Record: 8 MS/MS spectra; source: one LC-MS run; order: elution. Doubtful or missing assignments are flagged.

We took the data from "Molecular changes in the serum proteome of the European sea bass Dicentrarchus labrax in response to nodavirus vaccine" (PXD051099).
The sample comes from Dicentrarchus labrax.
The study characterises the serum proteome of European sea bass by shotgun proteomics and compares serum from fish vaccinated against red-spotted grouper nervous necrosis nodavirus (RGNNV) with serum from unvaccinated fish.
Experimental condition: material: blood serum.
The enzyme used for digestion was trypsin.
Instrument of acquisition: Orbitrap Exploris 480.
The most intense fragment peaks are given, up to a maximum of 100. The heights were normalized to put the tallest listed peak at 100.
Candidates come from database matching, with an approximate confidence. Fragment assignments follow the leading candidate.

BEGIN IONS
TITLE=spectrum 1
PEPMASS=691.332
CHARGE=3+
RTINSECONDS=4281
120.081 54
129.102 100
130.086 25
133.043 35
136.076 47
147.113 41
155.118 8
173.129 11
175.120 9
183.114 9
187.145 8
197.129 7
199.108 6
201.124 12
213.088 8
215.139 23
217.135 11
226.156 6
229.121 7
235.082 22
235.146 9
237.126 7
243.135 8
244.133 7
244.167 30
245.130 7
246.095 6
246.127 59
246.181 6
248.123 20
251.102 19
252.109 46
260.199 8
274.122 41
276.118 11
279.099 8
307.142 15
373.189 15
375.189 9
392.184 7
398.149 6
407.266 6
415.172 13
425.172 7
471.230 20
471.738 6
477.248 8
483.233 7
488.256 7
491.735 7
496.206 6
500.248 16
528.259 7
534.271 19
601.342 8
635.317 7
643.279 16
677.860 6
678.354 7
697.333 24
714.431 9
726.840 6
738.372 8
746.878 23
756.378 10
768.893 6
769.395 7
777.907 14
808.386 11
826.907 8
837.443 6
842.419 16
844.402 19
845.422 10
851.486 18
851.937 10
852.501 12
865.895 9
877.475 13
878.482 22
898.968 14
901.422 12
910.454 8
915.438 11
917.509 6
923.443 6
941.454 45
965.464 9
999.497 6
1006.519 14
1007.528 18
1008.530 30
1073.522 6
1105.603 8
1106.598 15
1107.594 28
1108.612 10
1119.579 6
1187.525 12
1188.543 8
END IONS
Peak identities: 147.11 = y1 +K, 307.14 = y2 +C[+57.0215], 477.25 = y4 +GL, 534.27 = y5 +G, 697.33 = y6 +Y, 844.40 = y7 +F, 941.45 = y8 +P, 471.23 = y8^2+, 1187.53 = y10 +DM, 252.11 = b2 +NH, 415.17 = b3 +Y, 528.26 = b4 +L, 643.28 = b5 +D, 999.50 = b8 +LKD, 500.25 = b8^2+, 129.10 = y1-H2O, 130.09 = y1-NH3, 235.08 = b2-NH3, 398.15 = b3-NH3, 491.74 = b8-NH3^2+, 392.18 = internal YLD, 488.26 = internal LKDM, 635.32 = internal PFYGGL, 120.08 = F immonium, 133.04 = C(cam) immonium, 136.08 = Y immonium
Match: NHYLDLKDMPFYGGLC[+57.0215]K with an M+1 precursor
Probability: 99%
Elemental formula: C94H139N23O26S2 | From protein: Nucleoside diphosphate kinase B (LOC127374644, A0A8C4HBL2) | Residues: 47-63 | Order not fixed by the main ion series: N1-H2, L6-K7, G14-L15

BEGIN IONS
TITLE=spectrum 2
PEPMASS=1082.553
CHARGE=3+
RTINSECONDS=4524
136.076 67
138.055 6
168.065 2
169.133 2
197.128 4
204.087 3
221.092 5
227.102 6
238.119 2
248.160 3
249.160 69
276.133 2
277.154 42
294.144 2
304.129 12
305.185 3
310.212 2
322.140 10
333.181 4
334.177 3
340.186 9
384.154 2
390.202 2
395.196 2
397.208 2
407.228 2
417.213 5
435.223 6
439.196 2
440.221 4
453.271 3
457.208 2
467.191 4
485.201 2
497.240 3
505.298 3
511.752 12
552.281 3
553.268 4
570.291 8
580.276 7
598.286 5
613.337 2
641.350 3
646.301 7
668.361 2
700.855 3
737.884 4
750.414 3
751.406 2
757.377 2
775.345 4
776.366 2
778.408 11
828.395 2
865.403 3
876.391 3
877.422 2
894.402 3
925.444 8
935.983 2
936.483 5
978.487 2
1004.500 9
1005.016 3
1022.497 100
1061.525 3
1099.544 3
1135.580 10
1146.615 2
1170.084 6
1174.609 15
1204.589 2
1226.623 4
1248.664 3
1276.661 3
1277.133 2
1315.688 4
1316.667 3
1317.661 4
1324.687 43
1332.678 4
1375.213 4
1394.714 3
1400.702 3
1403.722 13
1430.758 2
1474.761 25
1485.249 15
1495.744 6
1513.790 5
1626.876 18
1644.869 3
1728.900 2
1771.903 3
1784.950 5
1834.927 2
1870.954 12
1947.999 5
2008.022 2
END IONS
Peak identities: 248.16 = y2 +TK, 505.30 = y4 +KE, 668.36 = y5 +Y, 828.40 = y6 +C[+57.0215], 925.44 = y7 +P, 1022.50 = y8 +P, 511.75 = y8^2+, 1135.58 = y9 +I, 1248.66 = y10 +I, 1474.76 = y12 +PE, 737.88 = y12^2+, 1870.95 = y16, 935.98 = y16^2+, 2008.02 = y17 +H, 1170.08 = y20^2+ +TTE, 1226.62 = y21^2+ +I, 1324.69 = y23^2+ +PV, 1375.21 = y24^2+ +T, 1403.72 = y25^2+ +G, 1485.25 = y26^2+ +Y, 277.15 = b2 +YL, 440.22 = b3 +Y, 497.24 = b4 +G, 598.29 = b5 +T, 1771.90 = b16, 778.41 = y13-H2O^2+, 1315.69 = y23-H2O^2+, 1394.71 = y25-H2O^2+, 580.28 = b5-H2O, 249.16 = a2, 570.29 = a5, 169.13 = internal PV-CO, 197.13 = internal PV, 221.09 = internal YG, 227.10 = internal PE, 304.13 = internal YGT-H2O, 310.21 = internal PVI, 322.14 = internal YGT, 334.18 = internal LYG, 340.19 = internal PEI, 397.21 = internal PE[+14.0157]GV, 435.22 = internal LYGT, 453.27 = internal PEII, 641.35 = internal PVITTE, 646.30 = internal PPC[+57.0215]YK, 775.35 = internal PPC[+57.0215]YKE, 136.08 = Y immonium
Match: YLYGTPVITTEHPE[+14.0157]GVPEIIPPC[+57.0215]YKETK
Probability: 60%

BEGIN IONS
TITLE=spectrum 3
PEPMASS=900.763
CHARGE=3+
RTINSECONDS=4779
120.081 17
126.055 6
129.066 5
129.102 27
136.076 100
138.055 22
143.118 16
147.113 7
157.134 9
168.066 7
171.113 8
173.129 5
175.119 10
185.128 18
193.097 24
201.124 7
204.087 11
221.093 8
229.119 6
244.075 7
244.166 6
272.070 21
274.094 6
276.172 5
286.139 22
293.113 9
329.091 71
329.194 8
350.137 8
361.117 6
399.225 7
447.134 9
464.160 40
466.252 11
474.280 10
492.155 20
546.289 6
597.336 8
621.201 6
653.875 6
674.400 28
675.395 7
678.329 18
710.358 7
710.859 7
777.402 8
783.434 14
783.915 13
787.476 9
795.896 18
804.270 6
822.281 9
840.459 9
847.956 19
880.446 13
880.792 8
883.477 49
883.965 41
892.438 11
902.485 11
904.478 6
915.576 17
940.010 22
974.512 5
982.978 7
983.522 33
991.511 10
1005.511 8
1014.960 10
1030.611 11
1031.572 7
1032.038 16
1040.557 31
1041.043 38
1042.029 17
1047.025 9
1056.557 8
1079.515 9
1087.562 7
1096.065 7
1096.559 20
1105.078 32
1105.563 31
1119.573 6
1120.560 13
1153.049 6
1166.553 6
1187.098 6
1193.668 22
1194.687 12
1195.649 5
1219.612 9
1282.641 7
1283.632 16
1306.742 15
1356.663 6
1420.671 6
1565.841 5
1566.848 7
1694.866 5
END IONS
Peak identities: 147.11 = y1 +K, 474.28 = y4 +GNR, 674.40 = y6 +SL, 787.48 = y7 +I, 915.58 = y8 +K, 1030.61 = y9 +D, 1193.67 = y10 +Y, 597.34 = y10^2+, 1306.74 = y11 +I, 653.88 = y11^2+, 1565.84 = y13 +C[+57.0215]V, 783.43 = y13^2+, 1694.87 = y14 +E, 847.96 = y14^2+, 883.48 = y15^2+ +A, 940.01 = y16^2+ +L, 983.52 = y17^2+ +S, 1040.56 = y18^2+ +N, 1105.08 = y19^2+ +E, 272.07 = b2 +C[+57.0215]Q[-17.0265], 329.09 = b3 +G, 492.16 = b4 +Y, 621.20 = b5 +E, 822.28 = b7 +NS, 129.10 = y1-H2O, 329.19 = y6-NH3^2+, 974.51 = y17-H2O^2+, 1032.04 = y18-NH3^2+, 1096.07 = y19-H2O^2+, 1096.56 = y19-NH3^2+, 804.27 = b7-H2O, 244.08 = a2, 464.16 = a4, 143.12 = internal LG-CO, 157.13 = internal LA-CO, 171.11 = internal LG, 173.13 = internal SL-CO, 185.13 = internal LA, 193.10 = internal GY-CO, 201.12 = internal SL, 221.09 = internal GY, 293.11 = internal YE, 350.14 = internal GYE, 361.12 = internal AEC[+57.0215], 136.08 = Y immonium, 1566.85 = y13 13C
Match: C[+57.0215]Q[-17.0265]GYENSLAEC[+57.0215]VIYDKISLGNRK
Probability: 70%

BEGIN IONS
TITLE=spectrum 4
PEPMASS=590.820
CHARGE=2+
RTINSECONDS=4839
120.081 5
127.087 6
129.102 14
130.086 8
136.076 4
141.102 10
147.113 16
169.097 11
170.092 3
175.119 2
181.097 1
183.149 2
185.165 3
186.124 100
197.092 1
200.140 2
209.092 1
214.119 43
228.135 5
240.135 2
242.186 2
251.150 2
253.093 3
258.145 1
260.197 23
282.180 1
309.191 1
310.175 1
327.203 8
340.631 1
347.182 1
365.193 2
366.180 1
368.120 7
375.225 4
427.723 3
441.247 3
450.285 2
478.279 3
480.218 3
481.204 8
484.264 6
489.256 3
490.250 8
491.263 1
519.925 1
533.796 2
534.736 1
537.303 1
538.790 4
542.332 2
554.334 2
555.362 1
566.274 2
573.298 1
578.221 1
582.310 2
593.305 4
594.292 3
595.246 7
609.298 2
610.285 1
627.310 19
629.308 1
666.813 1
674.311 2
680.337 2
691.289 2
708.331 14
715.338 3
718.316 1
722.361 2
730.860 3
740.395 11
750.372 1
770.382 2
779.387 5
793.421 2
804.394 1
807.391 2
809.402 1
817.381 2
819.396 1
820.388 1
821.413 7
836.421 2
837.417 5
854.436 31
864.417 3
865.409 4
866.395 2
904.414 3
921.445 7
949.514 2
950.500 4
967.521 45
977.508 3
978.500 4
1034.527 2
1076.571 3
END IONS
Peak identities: 147.11 = y1 +K, 260.20 = y2 +L, 375.23 = y3 +D, 490.25 = y4 +D, 627.31 = y5 +H, 740.40 = y6 +L, 854.44 = y7 +N, 427.72 = y7^2+, 967.52 = y8 +I, 484.26 = y8^2+, 533.80 = y9^2+ +V, 214.12 = b2 +NV, 327.20 = b3 +I, 441.25 = b4 +N, 554.33 = b5 +L, 921.45 = b8 +HDD, 1034.53 = b9 +L, 129.10 = y1-H2O, 130.09 = y1-NH3, 242.19 = y2-H2O, 609.30 = y5-H2O, 610.29 = y5-NH3, 836.42 = y7-H2O, 837.42 = y7-NH3, 949.51 = y8-H2O, 950.50 = y8-NH3, 197.09 = b2-NH3, 309.19 = b3-H2O, 310.18 = b3-NH3, 537.30 = b5-NH3, 904.41 = b8-NH3, 186.12 = a2, 582.31 = p-NH3^2+, 200.14 = internal IN-CO, 228.14 = internal IN, 251.15 = internal LH, 253.09 = internal HD, 365.19 = internal NLH, 368.12 = internal HDD, 478.28 = internal INLH, 480.22 = internal NLHD, 481.20 = internal LHDD
Match: NVINLHDDLK
Probability: 99%
Elemental formula: C51H85N15O17 | From protein: B30.2/SPRY domain-containing protein (si:ch211-14a17.10, A0A8P4GA14) | Residues: 479-488 | Order not fixed by the main ion series: none

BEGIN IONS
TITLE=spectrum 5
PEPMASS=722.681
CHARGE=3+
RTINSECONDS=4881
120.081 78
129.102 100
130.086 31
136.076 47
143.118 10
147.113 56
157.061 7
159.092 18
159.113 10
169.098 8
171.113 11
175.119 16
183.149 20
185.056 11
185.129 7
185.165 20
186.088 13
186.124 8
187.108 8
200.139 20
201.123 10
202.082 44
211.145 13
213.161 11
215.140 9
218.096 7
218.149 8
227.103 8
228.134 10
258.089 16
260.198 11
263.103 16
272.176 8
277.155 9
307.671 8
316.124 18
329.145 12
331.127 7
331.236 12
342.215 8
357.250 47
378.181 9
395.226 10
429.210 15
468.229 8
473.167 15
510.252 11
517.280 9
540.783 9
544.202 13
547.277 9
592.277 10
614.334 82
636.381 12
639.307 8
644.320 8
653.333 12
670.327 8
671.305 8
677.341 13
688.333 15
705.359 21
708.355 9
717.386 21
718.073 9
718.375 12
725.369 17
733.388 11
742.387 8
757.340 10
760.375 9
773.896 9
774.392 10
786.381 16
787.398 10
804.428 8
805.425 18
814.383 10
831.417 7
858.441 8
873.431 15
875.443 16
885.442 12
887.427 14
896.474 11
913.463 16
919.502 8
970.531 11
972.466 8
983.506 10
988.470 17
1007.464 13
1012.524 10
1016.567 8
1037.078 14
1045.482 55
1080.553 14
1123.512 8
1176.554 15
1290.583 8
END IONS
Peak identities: 147.11 = y1 +K, 260.20 = y2 +L, 357.25 = y3 +P, 517.28 = y4 +C[+57.0215], 614.33 = y5 +P, 307.67 = y5^2+, 742.39 = y6 +Q, 873.43 = y7 +M, 988.47 = y8 +D, 1045.48 = y9 +G, 1290.58 = y11 +NM, 202.08 = b2 +SN, 316.12 = b3 +N, 429.21 = b4 +L, 592.28 = b5 +Y, 705.36 = b6 +L, 804.43 = b7 +V, 129.10 = y1-H2O, 130.09 = y1-NH3, 725.37 = y6-NH3, 185.06 = b2-NH3, 688.33 = b6-NH3, 787.40 = b7-NH3, 858.44 = b8-NH3, 972.47 = b9-NH3, 468.23 = internal PC[+57.0215]PL, 136.08 = Y immonium, 805.43 = b7 13C
Match: SNNLYLVANMGDMQPC[+57.0215]PLK with an M+1 precursor
Probability: 99%
Elemental formula: C92H149N25O29S3 | From protein: Biotinidase (A0A8C4ELY3) | Residues: 153-171 | Order not fixed by the main ion series: S1-N2, N9-M10

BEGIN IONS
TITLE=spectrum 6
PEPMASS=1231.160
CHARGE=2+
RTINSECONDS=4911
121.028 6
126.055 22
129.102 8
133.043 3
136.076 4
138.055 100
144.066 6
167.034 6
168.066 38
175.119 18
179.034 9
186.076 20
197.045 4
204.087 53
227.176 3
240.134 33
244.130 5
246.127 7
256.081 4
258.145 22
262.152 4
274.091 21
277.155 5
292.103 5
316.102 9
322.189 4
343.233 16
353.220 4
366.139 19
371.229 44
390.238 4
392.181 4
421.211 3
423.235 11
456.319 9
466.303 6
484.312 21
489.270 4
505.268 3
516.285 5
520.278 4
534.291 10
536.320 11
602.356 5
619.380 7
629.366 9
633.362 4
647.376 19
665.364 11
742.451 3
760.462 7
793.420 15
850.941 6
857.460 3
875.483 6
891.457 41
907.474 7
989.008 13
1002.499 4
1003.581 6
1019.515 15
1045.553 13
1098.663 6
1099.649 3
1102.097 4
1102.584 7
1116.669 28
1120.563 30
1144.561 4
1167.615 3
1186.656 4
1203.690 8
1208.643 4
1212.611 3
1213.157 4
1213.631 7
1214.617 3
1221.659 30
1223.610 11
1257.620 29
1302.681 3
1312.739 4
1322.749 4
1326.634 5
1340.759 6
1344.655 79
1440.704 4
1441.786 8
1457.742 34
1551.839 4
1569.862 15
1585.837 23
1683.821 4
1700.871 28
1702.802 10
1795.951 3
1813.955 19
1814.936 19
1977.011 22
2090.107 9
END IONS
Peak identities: 175.12 = y1 +R, 322.19 = y2 +F, 423.24 = y3 +T, 536.32 = y4 +I, 665.36 = y5 +E, 891.46 = y7 +PE, 1019.52 = y8 +Q, 1120.56 = y9 +T, 1257.62 = y10 +H, 1344.66 = y11 +S, 1457.74 = y12 +I, 1585.84 = y13 +K, 793.42 = y13^2+, 1700.87 = y14 +D, 850.94 = y14^2+, 1813.96 = y15 +L, 907.47 = y15^2+, 1977.01 = y16 +Y, 989.01 = y16^2+, 2090.11 = y17 +I, 1045.55 = y17^2+, 1102.10 = y18^2+ +I, 258.15 = b3 +GSL, 371.23 = b4 +I, 484.31 = b5 +I, 647.38 = b6 +Y, 760.46 = b7 +L, 875.48 = b8 +D, 1003.58 = b9 +K, 1116.67 = b10 +I, 1203.69 = b11 +S, 602.36 = b11^2+, 1340.76 = b12 +H, 1569.86 = b14 +TQ, 1795.95 = b16 +PE, 1002.50 = y8-NH3, 1326.63 = y11-H2O, 1440.70 = y12-NH3, 1683.82 = y14-NH3, 240.13 = b3-H2O, 353.22 = b4-H2O, 466.30 = b5-H2O, 629.37 = b6-H2O, 742.45 = b7-H2O, 1098.66 = b10-H2O, 1099.65 = b10-NH3, 1322.75 = b12-H2O, 1551.84 = b14-H2O, 343.23 = a4, 456.32 = a5, 619.38 = a6, 1221.66 = p-H2O^2+, 227.18 = internal LI, 244.13 = internal DK, 277.16 = internal IY, 390.24 = internal IIY, 392.18 = internal YLD, 505.27 = internal IYLD, 520.28 = internal YLDK, 136.08 = Y immonium
Match: GSLIIYLDKISHTQPEEITFR with an M+1 precursor
Probability: 99%
Elemental formula: C112H178N28O34 | From protein: NTR domain-containing protein (A0A8C4F0G1) | Residues: 241-261 | Order not fixed by the main ion series: G1-L3, P15-E16

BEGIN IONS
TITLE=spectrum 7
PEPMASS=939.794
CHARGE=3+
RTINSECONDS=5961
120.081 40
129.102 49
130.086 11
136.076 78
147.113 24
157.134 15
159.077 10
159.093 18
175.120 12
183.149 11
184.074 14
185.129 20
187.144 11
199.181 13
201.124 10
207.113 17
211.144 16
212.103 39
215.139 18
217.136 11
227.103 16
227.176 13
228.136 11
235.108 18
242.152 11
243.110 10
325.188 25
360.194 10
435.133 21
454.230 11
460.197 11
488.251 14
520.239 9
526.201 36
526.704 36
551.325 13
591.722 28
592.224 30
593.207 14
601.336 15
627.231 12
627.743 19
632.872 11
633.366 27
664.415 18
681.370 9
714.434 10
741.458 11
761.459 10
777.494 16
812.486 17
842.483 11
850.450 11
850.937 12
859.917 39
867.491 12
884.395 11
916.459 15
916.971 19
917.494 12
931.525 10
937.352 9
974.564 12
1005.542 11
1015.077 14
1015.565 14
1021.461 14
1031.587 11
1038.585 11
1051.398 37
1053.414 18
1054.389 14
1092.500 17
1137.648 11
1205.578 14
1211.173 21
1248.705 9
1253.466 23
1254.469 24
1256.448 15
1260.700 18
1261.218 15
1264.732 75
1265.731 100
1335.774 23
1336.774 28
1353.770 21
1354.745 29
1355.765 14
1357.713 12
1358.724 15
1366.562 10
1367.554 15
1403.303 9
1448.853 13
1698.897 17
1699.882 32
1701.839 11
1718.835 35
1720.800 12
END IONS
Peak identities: 147.11 = y1 +K, 551.33 = y4 +QYL, 664.42 = y5 +L, 777.49 = y6 +I, 1264.73 = y10, 632.87 = y10^2+, 1335.77 = y11 +A, 1448.85 = y12 +L, 1256.45 = b11, 129.10 = y1-H2O, 130.09 = y1-NH3, 136.08 = Y immonium, 1265.73 = y10 13C, 1336.77 = y11 13C
Match: MPYGC[+57.0215]GEQN[+0.9840]M[+15.9949]ALLAPNIYILQYLK
Probability: 60%
Not ruled out: MPYGC[+57.0215]GEQ[+0.9840]NM[+15.9949]ALLAPNIYILQYLK (prob. 20%)

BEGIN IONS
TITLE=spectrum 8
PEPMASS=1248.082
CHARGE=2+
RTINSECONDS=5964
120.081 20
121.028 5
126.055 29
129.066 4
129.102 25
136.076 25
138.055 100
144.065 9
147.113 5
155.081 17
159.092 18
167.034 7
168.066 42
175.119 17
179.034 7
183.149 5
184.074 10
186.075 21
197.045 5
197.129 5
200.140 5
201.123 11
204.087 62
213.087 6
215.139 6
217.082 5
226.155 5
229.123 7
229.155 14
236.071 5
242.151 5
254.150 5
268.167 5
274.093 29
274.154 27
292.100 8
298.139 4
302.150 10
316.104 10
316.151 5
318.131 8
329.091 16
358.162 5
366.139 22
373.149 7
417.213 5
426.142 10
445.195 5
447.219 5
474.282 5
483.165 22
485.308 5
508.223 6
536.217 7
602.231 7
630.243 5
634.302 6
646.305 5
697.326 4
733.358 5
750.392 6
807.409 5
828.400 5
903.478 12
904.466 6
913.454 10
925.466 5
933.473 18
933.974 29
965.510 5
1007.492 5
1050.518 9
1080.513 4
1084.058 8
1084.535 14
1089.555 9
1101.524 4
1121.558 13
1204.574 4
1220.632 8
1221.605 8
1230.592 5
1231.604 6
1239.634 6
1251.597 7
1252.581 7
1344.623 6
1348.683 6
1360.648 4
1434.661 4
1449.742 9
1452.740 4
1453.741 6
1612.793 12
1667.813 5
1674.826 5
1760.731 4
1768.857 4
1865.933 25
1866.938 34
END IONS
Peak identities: 175.12 = y1 +R, 474.28 = y3 +WI, 750.39 = y5 +FE, 913.45 = y6 +Y, 1050.52 = y7 +H, 1121.56 = y8 +A, 1220.63 = y9 +V, 1348.68 = y10 +Q, 1449.74 = y11 +T, 1612.79 = y12 +Y, 1768.86 = y14 +GV, 1865.93 = y15 +P, 933.47 = y15^2+, 1084.06 = y18^2+ +PGF, 329.09 = b3 +C[+57.0215]GQ[-17.0265], 426.14 = b4 +P, 483.17 = b5 +G, 630.24 = b6 +F, 733.36 = y5-NH3, 254.15 = internal PGV, 302.15 = internal PGF, 417.21 = internal PGVY, 120.08 = F immonium, 136.08 = Y immonium, 159.09 = W immonium, 933.97 = y15^2+ 13C, 1866.94 = y15 13C
Match: C[+57.0215]GQ[-17.0265]PGFPGVYTQVAHYFEWIR
Probability: 75%